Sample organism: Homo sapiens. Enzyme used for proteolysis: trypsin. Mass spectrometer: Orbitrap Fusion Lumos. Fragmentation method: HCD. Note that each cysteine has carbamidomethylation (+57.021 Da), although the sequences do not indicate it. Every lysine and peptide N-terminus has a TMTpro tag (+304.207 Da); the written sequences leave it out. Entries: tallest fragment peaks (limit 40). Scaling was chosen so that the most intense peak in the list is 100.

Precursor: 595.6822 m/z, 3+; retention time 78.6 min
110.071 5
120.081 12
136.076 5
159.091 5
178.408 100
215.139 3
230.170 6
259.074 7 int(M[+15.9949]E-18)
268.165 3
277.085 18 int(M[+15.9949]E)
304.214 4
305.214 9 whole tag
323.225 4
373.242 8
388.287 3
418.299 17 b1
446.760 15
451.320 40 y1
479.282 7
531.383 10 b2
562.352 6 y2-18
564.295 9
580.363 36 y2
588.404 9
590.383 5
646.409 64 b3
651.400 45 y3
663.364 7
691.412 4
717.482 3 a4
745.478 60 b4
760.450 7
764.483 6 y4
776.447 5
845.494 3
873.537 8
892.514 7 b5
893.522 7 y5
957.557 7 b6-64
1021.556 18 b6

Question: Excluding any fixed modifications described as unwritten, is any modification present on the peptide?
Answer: Yes; oxidation on M5.

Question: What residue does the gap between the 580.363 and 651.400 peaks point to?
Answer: gap=71.037; residue=alanine (A); residue mass=71.037

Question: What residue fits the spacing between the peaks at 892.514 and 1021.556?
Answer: For a gap of 129.042, the match is glutamate (E), with residue mass 129.043.

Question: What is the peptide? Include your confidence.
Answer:
1. LLDVM[+15.9949]ELAEK, very strong

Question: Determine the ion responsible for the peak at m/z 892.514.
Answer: m/z 892.514 is b5: the first 5 residues (LLDVM), charge 1+.

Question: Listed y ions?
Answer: y1, y2, y3, y4 and y5.